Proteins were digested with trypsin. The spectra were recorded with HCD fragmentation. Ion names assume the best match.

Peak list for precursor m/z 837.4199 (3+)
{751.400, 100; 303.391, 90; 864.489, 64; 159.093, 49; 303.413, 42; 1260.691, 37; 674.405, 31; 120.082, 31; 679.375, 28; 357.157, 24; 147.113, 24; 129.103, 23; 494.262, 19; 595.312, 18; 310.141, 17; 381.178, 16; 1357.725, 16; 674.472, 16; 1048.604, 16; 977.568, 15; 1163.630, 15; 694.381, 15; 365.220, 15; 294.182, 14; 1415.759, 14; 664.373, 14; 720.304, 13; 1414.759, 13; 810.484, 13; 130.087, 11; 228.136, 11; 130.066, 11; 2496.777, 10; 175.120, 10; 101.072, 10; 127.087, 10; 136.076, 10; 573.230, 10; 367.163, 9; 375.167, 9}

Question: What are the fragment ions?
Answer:
mz,ion
147.113,y1 +K
294.182,y2 +F
365.220,y3 +A
494.262,y4 +E
595.312,y5 +T
694.381,y6 +V
751.400,y7 +G
864.489,y8 +L
977.568,y9 +I
1048.604,y10 +A
1163.630,y11 +D
1260.691,y12 +P
1357.725,y13 +P
679.375,y13^2
1414.759,y14 +G
375.167,b3 +STW
129.103,y1-18
130.087,y1-17
357.157,b3-18
720.304,b6-18
228.136,int(VQ)
310.141,int(PPD)
367.163,int(GPPD)
381.178,int(PPDA)
101.072,imm Q
120.082,imm F
159.093,imm W
1415.759,y14 13C

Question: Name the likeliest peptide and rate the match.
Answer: STWFSEVQMGPPDAILGVTEAFK - near certain, 99%